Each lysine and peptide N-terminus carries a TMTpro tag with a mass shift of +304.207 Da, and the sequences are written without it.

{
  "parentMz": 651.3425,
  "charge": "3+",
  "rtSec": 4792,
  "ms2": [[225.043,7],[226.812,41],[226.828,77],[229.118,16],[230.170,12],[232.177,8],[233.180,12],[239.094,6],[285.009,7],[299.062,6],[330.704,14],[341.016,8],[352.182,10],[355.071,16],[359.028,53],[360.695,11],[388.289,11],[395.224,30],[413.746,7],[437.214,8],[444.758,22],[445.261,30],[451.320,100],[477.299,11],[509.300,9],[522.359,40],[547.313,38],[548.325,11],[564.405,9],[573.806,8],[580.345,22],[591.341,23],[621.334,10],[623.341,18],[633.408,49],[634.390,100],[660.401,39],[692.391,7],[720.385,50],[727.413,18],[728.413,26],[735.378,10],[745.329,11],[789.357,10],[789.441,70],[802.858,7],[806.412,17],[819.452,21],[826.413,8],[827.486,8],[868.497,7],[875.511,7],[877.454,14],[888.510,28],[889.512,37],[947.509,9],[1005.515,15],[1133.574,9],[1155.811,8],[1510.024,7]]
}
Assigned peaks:
mz,ion
437.214,y3
621.334,y5
735.378,y6
806.412,y7
877.454,y8
1005.515,y9
1133.574,y10
477.299,b2
591.341,b3
720.385,b4
819.452,b5
947.509,b6
692.391,a4
Matches:
- TANEVQQAANAIFDR - 99%
Modified residues: only the fixed ones
Elemental formula: C77[13C]7H135N23[15N]2O28
Theoretical neutral mass: 1951.0084 Da
Explained intensity: 16%
Backbone bonds with an ion: 10 of 14
Neutral mass: 1951.006 Da
Residues the ladder does not order: T1-A2, A11-I12, F13-R15

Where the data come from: The peptides result from digestion with trypsin. The mass spectrometer used for acquisition was Orbitrap Fusion Lumos.